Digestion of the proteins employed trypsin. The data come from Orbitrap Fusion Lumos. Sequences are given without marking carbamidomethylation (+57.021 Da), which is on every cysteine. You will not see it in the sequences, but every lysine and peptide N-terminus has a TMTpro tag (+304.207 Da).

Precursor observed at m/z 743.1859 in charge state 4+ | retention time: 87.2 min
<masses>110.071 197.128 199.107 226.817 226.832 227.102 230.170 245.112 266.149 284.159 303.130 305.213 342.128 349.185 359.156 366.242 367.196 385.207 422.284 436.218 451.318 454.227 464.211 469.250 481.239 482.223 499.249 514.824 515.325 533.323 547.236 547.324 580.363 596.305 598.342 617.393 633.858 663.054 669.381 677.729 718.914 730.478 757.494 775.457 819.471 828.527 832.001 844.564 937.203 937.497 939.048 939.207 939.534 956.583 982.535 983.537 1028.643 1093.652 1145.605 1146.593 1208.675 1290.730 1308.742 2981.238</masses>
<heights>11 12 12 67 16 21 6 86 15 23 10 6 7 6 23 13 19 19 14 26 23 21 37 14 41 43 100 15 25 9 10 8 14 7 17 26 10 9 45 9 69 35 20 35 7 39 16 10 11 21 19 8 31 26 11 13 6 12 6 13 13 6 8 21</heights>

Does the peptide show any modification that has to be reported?
Yes, this peptide has deamidation on N4.

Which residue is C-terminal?
R = arginine.

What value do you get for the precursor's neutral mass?
First m/z − 1.00728, then × 4: 2968.714 Da.

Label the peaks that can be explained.
718.914  b8^2
669.381  b7^2
828.527  y8
775.457  b9^2
956.583  y9
757.494  y7
939.048  b12^2
598.342  b5^2
832.001  b10^2
1208.675  y11
1093.652  y10
110.071  H immonium
633.858  b6^2
533.323  b2
547.324  y10^2
1290.730  y12-NH3
305.213  cleaved tag

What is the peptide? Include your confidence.
LDKN[+0.9840]DAAVLLVDHQAGLLSLVR (fairly confident)

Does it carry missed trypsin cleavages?
Yes; the enzyme missed 1, after K3.

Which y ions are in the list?
y7, y8, y9, y10 and y11.

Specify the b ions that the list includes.
b2, b5, b6, b7, b8, b9, b10 and b12.